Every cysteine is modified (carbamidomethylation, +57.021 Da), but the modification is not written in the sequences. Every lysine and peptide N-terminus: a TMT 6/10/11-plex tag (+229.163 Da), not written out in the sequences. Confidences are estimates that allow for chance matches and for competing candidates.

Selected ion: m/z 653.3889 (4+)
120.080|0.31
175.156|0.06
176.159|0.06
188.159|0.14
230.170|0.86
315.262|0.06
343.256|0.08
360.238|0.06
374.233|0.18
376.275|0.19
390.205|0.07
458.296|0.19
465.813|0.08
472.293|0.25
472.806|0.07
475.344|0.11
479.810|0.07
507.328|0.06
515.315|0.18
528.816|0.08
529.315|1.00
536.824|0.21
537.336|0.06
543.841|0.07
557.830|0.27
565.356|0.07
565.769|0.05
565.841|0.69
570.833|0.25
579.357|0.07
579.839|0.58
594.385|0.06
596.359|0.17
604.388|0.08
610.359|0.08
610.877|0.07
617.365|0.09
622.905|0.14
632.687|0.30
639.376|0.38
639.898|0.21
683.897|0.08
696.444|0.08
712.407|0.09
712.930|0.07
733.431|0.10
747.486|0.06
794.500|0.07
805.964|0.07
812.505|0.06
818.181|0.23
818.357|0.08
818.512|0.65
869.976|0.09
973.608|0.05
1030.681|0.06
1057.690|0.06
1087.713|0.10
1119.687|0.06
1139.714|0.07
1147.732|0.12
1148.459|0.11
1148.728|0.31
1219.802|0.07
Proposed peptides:
* LKEENFFGPKEEVK | very high
Modified residues: only the fixed ones
Molecular formula: C110[13C]16H200N22[15N]4O32
Theoretical neutral mass: 2609.5240 Da
Share of listed intensity explained: 23%
Cleavages seen: 10 of 13
Measured neutral mass: 2609.526 Da
Peaks accounted for:
* 120.080 = Imm-F
* 230.170 = whole tag
* 315.262 = a1
* 343.256 = b1
* 376.275 = y1
* 475.344 = y2
* 479.810 = b4(2+)
* 536.824 = b5(2+)
* 537.336 = y5-NH3(2+)
* 594.385 = y6(2+)
* 604.388 = y3
* 610.359 = b6(2+)
* 683.897 = b7(2+)
* 712.407 = b8(2+)
* 733.431 = y4

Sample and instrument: The specimen is from Mus musculus. The sample: strain: FVB; material: embryo lysate; time: embryonic day 11.5; extract: 4xS1m aptamer RNA pulldown, RNase A eluate. Protein cleavage by trypsin. Run on LTQ Orbitrap Elite, fragmented with HCD.